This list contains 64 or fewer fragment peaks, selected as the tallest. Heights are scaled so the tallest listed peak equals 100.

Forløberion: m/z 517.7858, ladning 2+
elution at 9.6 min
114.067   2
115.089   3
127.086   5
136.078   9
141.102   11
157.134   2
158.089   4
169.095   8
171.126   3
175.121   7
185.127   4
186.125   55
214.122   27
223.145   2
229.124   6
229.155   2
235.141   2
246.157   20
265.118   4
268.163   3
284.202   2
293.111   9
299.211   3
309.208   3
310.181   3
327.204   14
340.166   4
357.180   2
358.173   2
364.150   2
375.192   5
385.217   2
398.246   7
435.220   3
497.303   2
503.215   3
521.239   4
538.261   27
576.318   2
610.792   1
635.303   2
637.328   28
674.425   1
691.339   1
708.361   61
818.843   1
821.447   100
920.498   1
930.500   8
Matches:
1. NVLAVYEAR (99%)
Molecular formula: C46H75N13O14; Calculated mass: 1033.5556 Da; Share of listed intensity explained: 83%; Neutral mass: 1033.557 Da; Residues whose order the peaks leave open: N1-V2
What each peak is: 175.12 (y1+); 246.16 (y2+); 375.19 (y3+); 538.26 (y4+); 637.33 (y5+); 708.36 (y6+); 821.45 (y7+); 214.12 (b2+); 327.20 (b3+); 398.25 (b4+); 497.30 (b5+); 158.09 (y1-NH3+); 358.17 (y3-NH3+); 521.24 (y4-NH3+); 691.34 (y6-NH3+); 310.18 (b3-NH3+); 186.13 (a2+); 299.21 (a3+); 157.13 (int LA-CO); 185.13 (int LA); 265.12 (int YE-CO); 293.11 (int YE); 364.15 (int YEA); 136.08 (immonium Y)

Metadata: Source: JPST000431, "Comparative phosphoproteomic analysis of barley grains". Recorded for this sample: organism: Hordeum vulgare; material: seed embryo; extract: phosphopeptide enrichment (HAMMOC). Enzyme used for proteolysis: trypsin. Spectrometer: TripleTOF 5600.